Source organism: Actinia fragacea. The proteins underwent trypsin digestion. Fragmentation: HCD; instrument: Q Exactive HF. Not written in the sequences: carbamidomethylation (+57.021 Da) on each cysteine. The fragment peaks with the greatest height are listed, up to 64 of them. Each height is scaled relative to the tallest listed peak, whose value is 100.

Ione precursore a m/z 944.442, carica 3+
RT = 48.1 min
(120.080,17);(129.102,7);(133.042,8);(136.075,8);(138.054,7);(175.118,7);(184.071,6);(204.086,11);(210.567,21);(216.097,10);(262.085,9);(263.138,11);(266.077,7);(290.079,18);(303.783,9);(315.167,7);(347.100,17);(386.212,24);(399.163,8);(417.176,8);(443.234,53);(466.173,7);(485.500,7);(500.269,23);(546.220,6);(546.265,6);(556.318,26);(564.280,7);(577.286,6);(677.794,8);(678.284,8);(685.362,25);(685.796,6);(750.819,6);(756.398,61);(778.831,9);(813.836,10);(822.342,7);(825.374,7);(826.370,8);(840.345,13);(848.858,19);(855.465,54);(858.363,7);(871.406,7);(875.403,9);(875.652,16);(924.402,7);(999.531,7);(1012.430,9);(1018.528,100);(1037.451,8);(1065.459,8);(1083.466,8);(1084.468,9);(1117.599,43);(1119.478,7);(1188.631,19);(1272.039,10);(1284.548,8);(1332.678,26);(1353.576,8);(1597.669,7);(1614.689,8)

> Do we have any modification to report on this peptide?
Negative.

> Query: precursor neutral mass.
The m/z less the proton mass (1.00728), all multiplied by 3, is 2830.304 Da.

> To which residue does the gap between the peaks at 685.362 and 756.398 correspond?
The residue matching the gap of 71.036 is alanine (A), residue mass 71.037.

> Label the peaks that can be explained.
175.118 = y1 | 386.212 = y3 | 443.234 = y4 | 556.318 = y5 | 685.362 = y6 | 756.398 = y7 | 855.465 = y8 | 1018.528 = y9 | 1117.599 = y10 | 1188.631 = y11 | 1332.678 = y13 | 1012.430 = b9 | 1083.466 = b10 | 1284.548 = b12 | 778.831 = b15++ | 822.342 = b16++ | 417.176 = b4-H2O | 546.220 = b5-H2O | 1065.459 = b10-H2O | 1353.576 = b13-H2O | 813.836 = b16-NH3++ | 848.858 = b17-H2O++ | 216.097 = internal SQ | 263.138 = internal VY | 315.167 = internal GSAV | 120.080 = imm(F) | 136.075 = imm(Y) | 1084.468 = b10 M+1

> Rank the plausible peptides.
EGFTEPHDVASNSQGSAVYVAEIGPNR 99%

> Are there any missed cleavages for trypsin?
There are none.